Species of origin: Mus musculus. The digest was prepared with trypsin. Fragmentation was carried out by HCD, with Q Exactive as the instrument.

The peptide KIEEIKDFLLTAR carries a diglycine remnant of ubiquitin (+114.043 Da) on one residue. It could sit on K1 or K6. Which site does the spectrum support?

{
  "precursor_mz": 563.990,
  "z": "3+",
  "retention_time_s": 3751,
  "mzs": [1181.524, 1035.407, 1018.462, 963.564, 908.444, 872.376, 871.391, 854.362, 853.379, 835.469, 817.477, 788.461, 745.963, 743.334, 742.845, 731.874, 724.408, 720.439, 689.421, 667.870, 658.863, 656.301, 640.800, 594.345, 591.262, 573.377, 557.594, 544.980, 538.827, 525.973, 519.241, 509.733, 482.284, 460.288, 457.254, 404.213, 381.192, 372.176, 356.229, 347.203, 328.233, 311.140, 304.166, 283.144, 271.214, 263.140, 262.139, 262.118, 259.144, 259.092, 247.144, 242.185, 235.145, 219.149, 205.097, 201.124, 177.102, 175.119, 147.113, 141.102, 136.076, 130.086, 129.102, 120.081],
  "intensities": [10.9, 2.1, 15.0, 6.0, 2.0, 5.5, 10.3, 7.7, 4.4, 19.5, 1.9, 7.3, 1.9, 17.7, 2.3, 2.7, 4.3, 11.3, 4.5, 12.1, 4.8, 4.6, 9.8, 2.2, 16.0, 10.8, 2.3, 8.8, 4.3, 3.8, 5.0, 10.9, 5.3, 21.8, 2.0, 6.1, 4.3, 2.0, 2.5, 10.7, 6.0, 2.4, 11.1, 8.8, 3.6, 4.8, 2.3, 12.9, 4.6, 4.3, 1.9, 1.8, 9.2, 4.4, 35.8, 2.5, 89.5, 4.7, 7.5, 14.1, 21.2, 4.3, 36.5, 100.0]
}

The site that agrees with y8++ at 482.284, y11++ at 667.870 and y8 at 963.564 is K1 and not K6. The modification resides on K1; written in full, K(gg)IEEIKDFLLTAR.

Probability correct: 99%
Interpreted peaks: immonium F at 120.08, y1 at 175.12, a2 at 328.23, y3 at 347.20, b2 at 356.23, int IEE at 372.18, y4 at 460.29, y8++ at 482.28, y9++ at 538.83, y5 at 573.38, y10-H2O++ at 594.35, y11-H2O++ at 658.86, y11++ at 667.87, y6 at 720.44, y12++ at 724.41, y7 at 835.47, y8 at 963.56